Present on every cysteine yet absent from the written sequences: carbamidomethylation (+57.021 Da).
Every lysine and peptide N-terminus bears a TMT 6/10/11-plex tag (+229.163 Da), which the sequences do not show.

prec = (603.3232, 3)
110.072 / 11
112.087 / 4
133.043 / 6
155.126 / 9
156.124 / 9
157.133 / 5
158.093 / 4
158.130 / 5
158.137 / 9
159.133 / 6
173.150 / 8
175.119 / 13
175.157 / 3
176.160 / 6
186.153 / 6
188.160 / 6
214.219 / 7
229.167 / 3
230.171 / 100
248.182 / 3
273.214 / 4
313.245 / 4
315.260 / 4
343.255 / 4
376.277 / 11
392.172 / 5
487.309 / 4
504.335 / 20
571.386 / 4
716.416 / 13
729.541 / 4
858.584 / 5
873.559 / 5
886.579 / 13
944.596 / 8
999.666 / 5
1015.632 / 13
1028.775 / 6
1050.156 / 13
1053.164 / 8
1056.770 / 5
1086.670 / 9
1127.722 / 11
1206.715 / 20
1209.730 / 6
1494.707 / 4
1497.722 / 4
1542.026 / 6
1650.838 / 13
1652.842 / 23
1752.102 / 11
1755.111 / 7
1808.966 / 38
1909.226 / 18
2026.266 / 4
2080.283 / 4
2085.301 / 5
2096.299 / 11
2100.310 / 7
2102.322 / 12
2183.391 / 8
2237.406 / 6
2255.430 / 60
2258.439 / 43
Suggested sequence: AKVELQCECGR
How sure: 90%
Modifications: only the fixed ones
Precursor error: -0.5 ppm
Protein: Transcriptional repressor NF-X1 (NFX1, Q12986)
Location: 884-894
Neutral mass: 1806.948 Da
Order taken from the database: A1-E4, C7-E8, C9-G10
Annotated peaks: 230.171 = intact tag; 886.579 = b4+; 175.119 = y1+; 1127.722 = b6+; 133.043 = Imm-C(cam); 858.584 = a4+; 392.172 = y3+; 999.666 = b5+; 158.093 = y1-NH3+; 273.214 = a1+; 112.087 = Imm-R-NH3; 729.541 = a3+

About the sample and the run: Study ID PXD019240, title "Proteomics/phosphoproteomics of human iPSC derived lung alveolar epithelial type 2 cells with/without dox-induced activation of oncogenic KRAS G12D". The specimen is from Homo sapiens. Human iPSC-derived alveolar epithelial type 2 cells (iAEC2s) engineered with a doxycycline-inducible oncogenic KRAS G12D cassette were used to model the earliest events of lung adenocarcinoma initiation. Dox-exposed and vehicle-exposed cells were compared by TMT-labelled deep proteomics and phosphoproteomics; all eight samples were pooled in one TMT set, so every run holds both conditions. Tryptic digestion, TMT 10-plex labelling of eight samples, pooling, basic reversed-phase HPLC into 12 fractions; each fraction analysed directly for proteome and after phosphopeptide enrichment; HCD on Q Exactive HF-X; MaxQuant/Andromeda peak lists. Recorded for this sample: strain: iPSC line with NKX2-1 GFP and SFTPC tdTomato reporters; material: iPSC-derived alveolar epithelial type 2 cells; genotype: doxycycline-inducible KRAS G12D in AAVS1; extract: whole proteome; tmt mix: doxycycline vs vehicle. The peptides result from digestion with trypsin. The mass spectrometer used for acquisition was Q Exactive HF-X. The peak lists were processed by MaxQuant, which moves fragments of known charge to their 1+ m/z.